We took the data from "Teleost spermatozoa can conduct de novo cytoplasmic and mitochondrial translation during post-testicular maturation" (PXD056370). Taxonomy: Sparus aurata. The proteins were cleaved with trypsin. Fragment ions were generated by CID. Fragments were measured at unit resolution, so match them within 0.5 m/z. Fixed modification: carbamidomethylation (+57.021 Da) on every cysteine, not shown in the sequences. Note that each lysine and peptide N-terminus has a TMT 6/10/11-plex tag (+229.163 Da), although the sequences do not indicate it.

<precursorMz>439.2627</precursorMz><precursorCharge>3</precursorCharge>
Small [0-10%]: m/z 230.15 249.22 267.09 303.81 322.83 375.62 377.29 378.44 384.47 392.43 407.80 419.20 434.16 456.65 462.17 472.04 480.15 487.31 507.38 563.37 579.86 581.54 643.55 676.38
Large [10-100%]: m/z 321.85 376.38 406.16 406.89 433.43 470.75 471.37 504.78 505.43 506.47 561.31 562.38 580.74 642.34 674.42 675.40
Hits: {"TMVIHEK": 0.99}
Monoisotopic mass: 1314.7735 Da; Precursor error: -5.5 ppm; Order not shown by the fragments: T1-M2
What each peak is: 376.38 y1, 505.43 y2, 642.34 y3, 321.85 y3++, 462.17 b2, 561.31 b3, 674.42 b4, 406.16 b5++, 470.75 b6++, 487.31 y2-H2O, 434.16 a2, 433.43 prec-H2O+++, 377.29 y1 isotope, 506.47 y2 isotope, 562.38 b3 isotope, 675.40 b4 isotope